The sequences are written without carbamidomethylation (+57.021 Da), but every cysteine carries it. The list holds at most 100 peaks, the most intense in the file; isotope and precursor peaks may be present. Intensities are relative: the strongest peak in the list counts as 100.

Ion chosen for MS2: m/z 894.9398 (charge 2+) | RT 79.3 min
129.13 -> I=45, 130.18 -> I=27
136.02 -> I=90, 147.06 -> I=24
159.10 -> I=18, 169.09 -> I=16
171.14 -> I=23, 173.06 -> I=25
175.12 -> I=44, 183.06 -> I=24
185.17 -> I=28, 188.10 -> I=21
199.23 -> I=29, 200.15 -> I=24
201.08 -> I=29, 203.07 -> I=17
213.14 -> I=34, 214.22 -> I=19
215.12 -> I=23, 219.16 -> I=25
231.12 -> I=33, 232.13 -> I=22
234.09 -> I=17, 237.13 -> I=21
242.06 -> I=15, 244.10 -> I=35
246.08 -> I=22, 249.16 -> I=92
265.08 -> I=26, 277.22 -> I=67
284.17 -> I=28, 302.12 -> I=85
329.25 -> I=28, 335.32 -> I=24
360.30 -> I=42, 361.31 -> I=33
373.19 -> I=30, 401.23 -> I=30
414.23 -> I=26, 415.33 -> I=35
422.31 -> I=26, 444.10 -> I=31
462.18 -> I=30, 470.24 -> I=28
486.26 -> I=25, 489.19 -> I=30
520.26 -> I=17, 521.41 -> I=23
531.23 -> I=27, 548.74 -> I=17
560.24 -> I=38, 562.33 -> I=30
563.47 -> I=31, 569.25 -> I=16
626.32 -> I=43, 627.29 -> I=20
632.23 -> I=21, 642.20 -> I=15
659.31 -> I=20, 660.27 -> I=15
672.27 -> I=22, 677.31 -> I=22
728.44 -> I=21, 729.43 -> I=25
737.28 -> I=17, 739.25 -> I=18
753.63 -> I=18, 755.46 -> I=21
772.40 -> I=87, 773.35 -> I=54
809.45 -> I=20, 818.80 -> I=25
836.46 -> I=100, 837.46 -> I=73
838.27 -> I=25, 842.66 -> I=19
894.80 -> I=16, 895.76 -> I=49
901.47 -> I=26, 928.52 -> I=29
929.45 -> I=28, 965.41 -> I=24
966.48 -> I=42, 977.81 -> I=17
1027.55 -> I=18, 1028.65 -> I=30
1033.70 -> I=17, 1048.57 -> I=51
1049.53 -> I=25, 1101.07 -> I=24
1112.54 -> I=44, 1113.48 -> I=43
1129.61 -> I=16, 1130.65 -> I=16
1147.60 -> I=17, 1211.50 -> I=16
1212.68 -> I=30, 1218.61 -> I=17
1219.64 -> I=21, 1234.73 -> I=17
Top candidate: YLTEAVFEPLGM(+15.99)STSK [99%]
Modified residues: oxidation on M12; Theoretical neutral mass: 1787.8652 Da; Bond coverage: 12 of 15; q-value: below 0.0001; Observed mass: 1787.865 Da
Peak labels: y1+ at 147.06, y2+ at 234.09, y3+ at 335.32, y4+ at 422.31, y5+ at 569.25, y6+ at 626.32, y7+ at 739.25, y8+ at 836.46, y9+ at 965.41, y10+ at 1112.54, y11+ at 1211.50, b2+ at 277.22, b6+ at 677.31, y1-H2O+ at 129.13, b3-H2O+ at 360.30, b4-H2O+ at 489.19, b5-H2O+ at 560.24, b6-H2O+ at 659.31, a2+ at 249.16, y6+ isotope at 627.29

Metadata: Taxon: Mycolicibacterium smegmatis. Experimental condition: material: whole cells; medium: Middlebrook 7H9; time: mid-exponential phase (OD600 0.8); genotype: nagA deletion mutant. Digest: trypsin. The data come from Orbitrap Fusion. MS2 resolution: low (0.5 m/z tolerance).